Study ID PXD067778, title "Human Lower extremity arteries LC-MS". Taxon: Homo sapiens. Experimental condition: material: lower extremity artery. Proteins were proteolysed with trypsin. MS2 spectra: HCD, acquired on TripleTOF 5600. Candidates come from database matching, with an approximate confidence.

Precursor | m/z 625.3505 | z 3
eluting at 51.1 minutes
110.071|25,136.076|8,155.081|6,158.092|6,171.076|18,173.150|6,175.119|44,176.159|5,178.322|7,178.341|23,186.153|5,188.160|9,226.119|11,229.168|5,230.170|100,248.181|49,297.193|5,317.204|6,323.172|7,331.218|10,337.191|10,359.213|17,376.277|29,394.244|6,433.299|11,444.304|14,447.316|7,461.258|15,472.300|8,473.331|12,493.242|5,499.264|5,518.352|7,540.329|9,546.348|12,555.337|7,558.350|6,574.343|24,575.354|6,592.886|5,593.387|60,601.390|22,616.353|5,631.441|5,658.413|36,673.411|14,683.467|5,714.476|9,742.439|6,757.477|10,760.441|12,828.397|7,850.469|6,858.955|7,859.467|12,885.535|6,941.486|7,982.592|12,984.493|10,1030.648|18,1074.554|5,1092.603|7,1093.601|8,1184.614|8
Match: [TMT6plex]-SSGIVSLGVGDRNIDR 90%
Molecular formula: C75[13C]4H137N24[15N]O27 | Calculated monoisotopic mass: 1873.0220 Da | Share of listed intensity explained: 33% | Bond coverage: 7 of 15 | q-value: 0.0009 | Species: Homo sapiens
Ions assigned: 158.092 y1-NH3, 175.119 y1, 230.170 whole tag, 317.204 b1, 337.191 y5^2, 461.258 b3, 499.264 y4-H2O, 546.348 a4, 574.343 b4, 673.411 b5, 742.439 b6-H2O, 760.441 b6, 828.397 y7-NH3, 850.469 b15^2, 984.493 y9-NH3, 1184.614 y11-NH3